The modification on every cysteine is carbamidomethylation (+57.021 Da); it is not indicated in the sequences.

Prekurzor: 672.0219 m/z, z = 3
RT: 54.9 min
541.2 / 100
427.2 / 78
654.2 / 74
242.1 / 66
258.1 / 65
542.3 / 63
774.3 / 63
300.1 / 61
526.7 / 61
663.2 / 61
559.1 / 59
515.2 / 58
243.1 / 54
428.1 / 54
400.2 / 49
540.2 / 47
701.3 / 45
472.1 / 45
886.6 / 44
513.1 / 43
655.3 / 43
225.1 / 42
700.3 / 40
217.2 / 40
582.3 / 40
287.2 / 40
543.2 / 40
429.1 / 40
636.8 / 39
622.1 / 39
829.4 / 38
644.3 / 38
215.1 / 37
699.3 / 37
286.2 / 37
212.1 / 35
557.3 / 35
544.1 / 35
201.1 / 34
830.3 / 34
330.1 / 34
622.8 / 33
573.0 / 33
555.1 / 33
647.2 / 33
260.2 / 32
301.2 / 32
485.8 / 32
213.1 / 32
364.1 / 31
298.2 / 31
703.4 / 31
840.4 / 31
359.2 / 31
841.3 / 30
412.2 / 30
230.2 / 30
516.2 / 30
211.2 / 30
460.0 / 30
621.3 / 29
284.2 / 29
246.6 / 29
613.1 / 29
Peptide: TLNVNADLAASAVAGALEADK
Match confidence: very likely, 90%
Modified residues: none
Molecular formula: C85H144N24O32
Calculated monoisotopic mass: 2013.0378 Da
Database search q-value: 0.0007
From protein: Acetylglutamate kinase (argB, P68729)
Position in protein: 154-174
Protein's organism: Bacillus subtilis
Fragment ions: 215.1 -> b2; 613.1 -> b6; 621.3 -> b13^2; 701.3 -> y15^2; 703.4 -> y7; 774.3 -> y8

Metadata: Biological source: Bacillus subtilis subsp. subtilis NCIB 3610 = ATCC 6051 = DSM 10. Sample conditions: strain: NCIB 3610; material: pellicle biofilm cells; time: 32 h. enzyme=trypsin. The fragmentation method was HCD. The fragment scans are low resolution (about ±0.5 m/z).